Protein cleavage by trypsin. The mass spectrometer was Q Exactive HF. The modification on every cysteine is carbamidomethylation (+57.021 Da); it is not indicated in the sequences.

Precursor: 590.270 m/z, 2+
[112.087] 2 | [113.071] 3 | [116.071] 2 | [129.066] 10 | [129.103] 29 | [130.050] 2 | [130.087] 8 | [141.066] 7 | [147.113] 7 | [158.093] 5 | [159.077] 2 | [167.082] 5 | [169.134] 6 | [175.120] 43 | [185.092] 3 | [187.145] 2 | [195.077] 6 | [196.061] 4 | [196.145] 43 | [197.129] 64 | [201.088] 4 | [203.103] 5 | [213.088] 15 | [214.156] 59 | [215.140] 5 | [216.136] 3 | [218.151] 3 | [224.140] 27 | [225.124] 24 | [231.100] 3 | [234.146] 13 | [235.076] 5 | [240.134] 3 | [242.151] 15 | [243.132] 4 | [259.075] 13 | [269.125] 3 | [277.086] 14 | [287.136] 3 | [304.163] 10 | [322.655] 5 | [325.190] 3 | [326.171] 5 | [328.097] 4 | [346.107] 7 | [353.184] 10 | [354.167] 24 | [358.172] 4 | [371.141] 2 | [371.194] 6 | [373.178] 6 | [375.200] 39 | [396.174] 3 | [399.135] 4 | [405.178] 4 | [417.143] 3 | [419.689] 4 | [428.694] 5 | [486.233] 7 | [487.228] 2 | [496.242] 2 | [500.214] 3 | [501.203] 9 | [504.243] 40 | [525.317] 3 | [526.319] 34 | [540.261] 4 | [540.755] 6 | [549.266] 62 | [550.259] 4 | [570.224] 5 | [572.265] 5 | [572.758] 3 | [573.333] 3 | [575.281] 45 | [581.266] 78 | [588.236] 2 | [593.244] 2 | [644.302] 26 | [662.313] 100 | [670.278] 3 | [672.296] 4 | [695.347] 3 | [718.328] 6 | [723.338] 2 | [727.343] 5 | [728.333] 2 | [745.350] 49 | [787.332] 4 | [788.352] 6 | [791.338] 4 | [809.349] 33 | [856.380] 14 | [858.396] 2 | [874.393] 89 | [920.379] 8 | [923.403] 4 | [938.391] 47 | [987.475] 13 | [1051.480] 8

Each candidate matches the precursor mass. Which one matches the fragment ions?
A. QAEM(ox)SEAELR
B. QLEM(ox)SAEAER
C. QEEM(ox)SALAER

QLEM(ox)SAEAER, candidate B.

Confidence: confident
Marked peaks: 112.087 = imm(R-NH3); 141.066 = int(SA-H2O); 158.093 = y(1)-NH3+; 159.077 = int(SA); 175.120 = y(1)+; 201.088 = int(AE); 214.156 = a(2)+; 224.140 = b(2)-H2O+; 225.124 = b(2)-NH3+; 235.076 = int(M(ox)S); 242.151 = b(2)+; 259.075 = int(EM(ox)-H2O); 277.086 = int(EM(ox)); 287.136 = y(2)-NH3+; 304.163 = y(2)+; 322.655 = y(6)-H2O++; 353.184 = b(3)-H2O+; 354.167 = b(3)-NH3+; 358.172 = y(3)-NH3+; 371.194 = b(3)+; 373.178 = y(7)-CH4SO++; 375.200 = y(3)+; 396.174 = y(7)-H2O++; 405.178 = y(7)++; 486.233 = y(4)-H2O+; 500.214 = b(4)-H2O+; 501.203 = b(4)-NH3+; 504.243 = y(4)+; 575.281 = y(5)+; 581.266 = prec-H2O++; 588.236 = b(5)-NH3+; 644.302 = y(6)-H2O+; 662.313 = y(6)+; 745.350 = y(7)-CH4SO+; 787.332 = b(7)-H2O+; 791.338 = y(7)-H2O+; 809.349 = y(7)+; 874.393 = y(8)-CH4SO+; 920.379 = y(8)-H2O+; 938.391 = y(8)+; 987.475 = y(9)-CH4SO+; 1051.480 = y(9)+